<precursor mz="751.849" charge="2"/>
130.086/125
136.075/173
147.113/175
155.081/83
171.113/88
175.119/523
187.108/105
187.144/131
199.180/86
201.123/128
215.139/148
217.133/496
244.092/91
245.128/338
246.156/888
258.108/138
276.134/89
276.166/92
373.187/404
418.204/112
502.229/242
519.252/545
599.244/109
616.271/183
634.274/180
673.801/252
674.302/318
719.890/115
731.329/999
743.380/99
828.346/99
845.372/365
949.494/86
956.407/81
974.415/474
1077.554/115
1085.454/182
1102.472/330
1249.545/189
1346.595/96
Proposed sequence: GVPFQENPDTGDAR
Match confidence: almost certain, 99%
Matched intensity: 80% | Neutral mass: 1501.683 Da | Order not fixed by the main ion series: G1-V2, G11-D12
Assigned peaks: y7 731.33; y2 246.16; y5 519.25; y1 175.12; internal PF-CO 217.13; y9 974.42; internal PFQ 373.19; y8 845.37; internal PF 245.13; y10 1102.47; y12^2 iso1 674.30; y12^2 673.80; y5-NH3 502.23; y11 1249.55; y6-H2O 616.27; y10-NH3 1085.45; y6 634.27; internal QE 258.11; y4 418.20; y8-NH3 828.35; y12 1346.60; internal EN 244.09; internal FQ 276.13; y9-H2O 956.41

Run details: Proteins were cut into peptides with trypsin. What were the spectra measured on? Q Exactive.